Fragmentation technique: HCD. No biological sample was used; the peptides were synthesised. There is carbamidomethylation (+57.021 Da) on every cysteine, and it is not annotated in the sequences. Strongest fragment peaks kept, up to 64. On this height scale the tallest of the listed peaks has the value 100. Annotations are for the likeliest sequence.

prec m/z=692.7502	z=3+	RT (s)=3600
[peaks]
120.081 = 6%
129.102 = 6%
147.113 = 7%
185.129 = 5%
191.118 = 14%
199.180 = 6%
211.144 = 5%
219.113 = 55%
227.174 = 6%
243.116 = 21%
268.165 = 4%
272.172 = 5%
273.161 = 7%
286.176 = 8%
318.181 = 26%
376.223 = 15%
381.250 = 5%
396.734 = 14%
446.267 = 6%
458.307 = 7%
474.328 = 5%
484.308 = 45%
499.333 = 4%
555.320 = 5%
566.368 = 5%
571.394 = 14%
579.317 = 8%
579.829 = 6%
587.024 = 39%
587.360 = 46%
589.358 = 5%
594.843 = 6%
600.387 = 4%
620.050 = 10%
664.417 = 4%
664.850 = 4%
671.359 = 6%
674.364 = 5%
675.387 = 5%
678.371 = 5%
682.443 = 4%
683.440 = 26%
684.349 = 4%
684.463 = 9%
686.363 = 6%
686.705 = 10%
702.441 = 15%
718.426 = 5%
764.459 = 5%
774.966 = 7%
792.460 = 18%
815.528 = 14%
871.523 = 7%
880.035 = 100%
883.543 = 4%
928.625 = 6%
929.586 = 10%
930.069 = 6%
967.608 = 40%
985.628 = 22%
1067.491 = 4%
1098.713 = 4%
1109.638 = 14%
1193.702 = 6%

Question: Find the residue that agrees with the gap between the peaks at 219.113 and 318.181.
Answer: gap=99.068; residue=valine (V); residue mass=99.068

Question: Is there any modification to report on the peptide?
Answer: Negative.

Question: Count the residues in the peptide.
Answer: The peptide has 18 residues.

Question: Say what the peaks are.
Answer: 120.081 -> imm. F | 185.129 -> internal-AL | 191.118 -> a2 | 199.180 -> internal-LL-CO | 211.144 -> internal-PL | 219.113 -> b2 | 227.174 -> internal-LL | 318.181 -> b3 | 458.307 -> y4 | 484.308 -> y8++ | 555.320 -> b10++ | 566.368 -> internal-PLLKN | 571.394 -> y5 | 587.024 -> y15+++ | 587.360 -> y15+++ isotope | 594.843 -> b11-H2O++ | 620.050 -> y16+++ | 718.426 -> y12++ | 774.966 -> y13++ | 871.523 -> y15-NH3++ | 880.035 -> y15++ | 883.543 -> b8 | 967.608 -> y8 | 1109.638 -> b10 | 1193.702 -> y10

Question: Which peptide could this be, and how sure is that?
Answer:
#1 AFVPLLKNPEPWLLVALR (firm, 99%)